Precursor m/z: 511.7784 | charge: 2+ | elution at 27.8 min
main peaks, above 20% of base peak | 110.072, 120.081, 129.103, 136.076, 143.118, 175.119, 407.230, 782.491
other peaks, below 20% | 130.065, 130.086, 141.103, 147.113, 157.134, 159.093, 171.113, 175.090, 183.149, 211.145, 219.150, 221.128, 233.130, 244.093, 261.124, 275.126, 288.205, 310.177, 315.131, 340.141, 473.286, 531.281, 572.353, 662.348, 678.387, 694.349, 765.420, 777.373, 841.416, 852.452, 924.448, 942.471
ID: GISSSALPYK [99%]
Chemical formula: C46H75N11O15; Calculated mass: 1021.5444 Da; Mass error: -2.1 ppm; Matched intensity: 44%; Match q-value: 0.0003; Neutral mass: 1021.542 Da; Stretches of unproven order: G1-I2, S5-L7
Fragment ions:
143.118  a2
407.230  y3
129.103  y1-H2O
136.076  imm(Y)
171.113  b2
852.452  y8
147.113  y1
130.086  y1-NH3
678.387  y6
765.420  y7
310.177  y2

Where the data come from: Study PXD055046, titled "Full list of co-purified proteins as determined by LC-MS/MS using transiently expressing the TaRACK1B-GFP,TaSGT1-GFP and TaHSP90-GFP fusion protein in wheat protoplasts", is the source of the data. The sample derives from Triticum aestivum. The protein sample was treated with trypsin for digestion. These are HCD spectra.